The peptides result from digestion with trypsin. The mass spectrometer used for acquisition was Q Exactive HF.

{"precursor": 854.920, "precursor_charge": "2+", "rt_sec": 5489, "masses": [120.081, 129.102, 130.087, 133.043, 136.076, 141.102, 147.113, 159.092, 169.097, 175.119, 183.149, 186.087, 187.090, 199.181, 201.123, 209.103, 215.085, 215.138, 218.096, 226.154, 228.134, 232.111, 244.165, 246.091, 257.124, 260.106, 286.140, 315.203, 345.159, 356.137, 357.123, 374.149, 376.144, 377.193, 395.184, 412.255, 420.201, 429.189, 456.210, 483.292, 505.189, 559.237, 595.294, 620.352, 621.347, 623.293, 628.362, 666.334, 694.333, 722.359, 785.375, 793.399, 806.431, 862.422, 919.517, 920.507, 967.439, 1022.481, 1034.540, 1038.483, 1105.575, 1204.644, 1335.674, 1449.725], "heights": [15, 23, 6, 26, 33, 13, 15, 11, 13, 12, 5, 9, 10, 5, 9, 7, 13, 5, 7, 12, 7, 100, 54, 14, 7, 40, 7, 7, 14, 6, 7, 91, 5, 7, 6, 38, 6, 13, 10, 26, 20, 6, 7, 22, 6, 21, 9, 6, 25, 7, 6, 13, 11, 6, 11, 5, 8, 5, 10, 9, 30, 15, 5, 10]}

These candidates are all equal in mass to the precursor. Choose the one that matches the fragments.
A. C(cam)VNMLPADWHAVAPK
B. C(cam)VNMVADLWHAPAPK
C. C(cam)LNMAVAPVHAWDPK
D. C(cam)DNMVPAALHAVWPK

B, sequence C(cam)VNMVADLWHAPAPK. Number of matched b and y ions: 9 for A, 16 for B, 2 for C and 2 for D.

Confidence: confident
Explained peaks:
- y1-18, 129.102
- y1-17, 130.087
- a1, 133.043
- internal AP-28, 141.102
- y1, 147.113
- immonium W, 159.092
- internal AP, 169.097
- internal HA, 209.103
- internal NM-28, 218.096
- y2-18, 226.154
- a2, 232.111
- y2, 244.165
- internal NM, 246.091
- b2, 260.106
- internal VAD, 286.140
- y3, 315.203
- internal VNM, 345.159
- b3-18, 356.137
- b3-17, 357.123
- b3, 374.149
- internal HAPA, 377.193
- internal WHA, 395.184
- y4, 412.255
- y5, 483.292
- b4, 505.189
- y6, 620.352
- y7, 806.431
- y8, 919.517
- y9, 1034.540
- y10, 1105.575
- y11, 1204.644
- y12, 1335.674
- y13, 1449.725